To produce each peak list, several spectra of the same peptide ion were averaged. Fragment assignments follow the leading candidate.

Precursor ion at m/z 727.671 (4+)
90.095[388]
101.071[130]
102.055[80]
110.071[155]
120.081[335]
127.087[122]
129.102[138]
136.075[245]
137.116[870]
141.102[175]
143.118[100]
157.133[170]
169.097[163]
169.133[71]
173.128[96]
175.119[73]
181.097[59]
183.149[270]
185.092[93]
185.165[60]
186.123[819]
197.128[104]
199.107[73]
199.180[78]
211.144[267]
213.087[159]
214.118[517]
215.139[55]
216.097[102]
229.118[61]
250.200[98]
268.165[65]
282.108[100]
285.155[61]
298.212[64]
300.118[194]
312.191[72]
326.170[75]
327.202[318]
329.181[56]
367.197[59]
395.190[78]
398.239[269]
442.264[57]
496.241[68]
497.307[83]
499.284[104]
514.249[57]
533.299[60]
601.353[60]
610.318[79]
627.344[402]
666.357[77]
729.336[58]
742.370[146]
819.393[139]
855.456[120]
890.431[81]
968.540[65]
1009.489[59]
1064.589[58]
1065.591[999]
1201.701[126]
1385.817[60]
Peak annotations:
- y4, 442.264
- y5 +G, 499.284
- y6 +Q, 627.344
- y7 +D, 742.370
- y8 +I, 855.456
- y9 +L, 968.540
- y10 +P, 1065.591
- y10^2, 533.299
- y11 +K[Label:13C(6)15N(2)], 1201.701
- y11^2, 601.353
- y13 +AL, 1385.817
- b2 +NV, 214.118
- b3 +I, 327.202
- b4 +A, 398.239
- b5 +V, 497.307
- y6-NH3, 610.318
- a2, 186.123
- internal-VP-CO, 169.133
- internal-PL-CO, 183.149
- internal-PD-CO, 185.092
- internal-VP, 197.128
- internal-PL, 211.144
- internal-PD, 213.087
- internal-LT, 215.139
- internal-SQ, 216.097
- internal-ID, 229.118
- internal-LK[Label:13C(6)15N(2)], 250.200
- internal-AVP, 268.165
- internal-PDS-H2O, 282.108
- internal-LLA, 298.212
- internal-PDS, 300.118
- internal-SQL, 329.181
- internal-PDSLT, 514.249
- Imm-Q, 101.071
Plausible peptides:
1. NVIAVPDSLTSQLLAALK[Label:13C(6)15N(2)]PLIDQGGLSR[Label:13C(6)15N(4)] | 0.90
Modified residues: a heavy SILAC label on K18 and a heavy SILAC label on R28; Formula: C116[13C]12H221N29[15N]6O40; Theoretical neutral mass: 2906.6560 Da; Explained intensity: 59%; From protein: USG-1 protein (usg, P08390); Species: Escherichia coli

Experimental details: Organism of origin: Escherichia coli. Fragmentation = HCD.